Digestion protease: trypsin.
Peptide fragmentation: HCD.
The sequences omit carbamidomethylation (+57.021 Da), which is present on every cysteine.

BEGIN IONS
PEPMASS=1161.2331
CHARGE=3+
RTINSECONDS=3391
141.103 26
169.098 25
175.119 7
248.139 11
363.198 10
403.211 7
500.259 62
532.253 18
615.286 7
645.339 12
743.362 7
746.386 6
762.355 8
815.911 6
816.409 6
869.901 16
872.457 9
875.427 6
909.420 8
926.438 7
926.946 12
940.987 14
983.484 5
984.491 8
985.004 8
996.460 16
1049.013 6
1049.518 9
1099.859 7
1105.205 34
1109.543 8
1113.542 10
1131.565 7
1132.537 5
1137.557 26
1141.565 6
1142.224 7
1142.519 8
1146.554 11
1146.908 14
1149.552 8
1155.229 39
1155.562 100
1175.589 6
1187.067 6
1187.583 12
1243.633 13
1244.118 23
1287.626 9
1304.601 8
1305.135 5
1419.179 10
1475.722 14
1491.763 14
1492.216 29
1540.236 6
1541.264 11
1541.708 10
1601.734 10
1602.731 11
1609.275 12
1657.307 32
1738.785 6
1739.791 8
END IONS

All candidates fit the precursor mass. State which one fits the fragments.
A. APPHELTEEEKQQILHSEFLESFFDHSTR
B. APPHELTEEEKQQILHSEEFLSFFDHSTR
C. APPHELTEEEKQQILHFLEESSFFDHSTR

Choice B (APPHELTEEEKQQILHSEEFLSFFDHSTR).

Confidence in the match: 99%
Peaks accounted for:
- 141.10: a2
- 169.10: b2
- 175.12: y1
- 248.14: b3-H2O
- 363.20: y3
- 403.21: b4
- 500.26: y4
- 532.25: b5
- 615.29: y5
- 645.34: b6
- 746.39: b7
- 762.36: y6
- 815.91: b14²⁺
- 816.41: b14²⁺ iso1
- 869.90: y14²⁺
- 872.46: b15²⁺
- 875.43: b8
- 909.42: y7
- 926.44: y15²⁺
- 926.95: y15²⁺ iso1
- 940.99: b16²⁺
- 984.49: b17²⁺
- 996.46: y8
- 1049.01: b18²⁺
- 1049.52: b18²⁺ iso1
- 1105.21: y27³⁺
- 1109.54: y9
- 1113.54: b19²⁺
- 1137.56: y28³⁺
- 1155.23: parent-H2O³⁺
- 1155.56: parent-NH3³⁺
- 1187.07: b20²⁺
- 1243.63: b21²⁺
- 1419.18: y23²⁺
- 1475.72: y24²⁺
- 1540.24: y25²⁺
- 1601.73: y13
- 1602.73: y13 iso1
- 1657.31: y27²⁺
- 1738.79: y14
- 1739.79: y14 iso1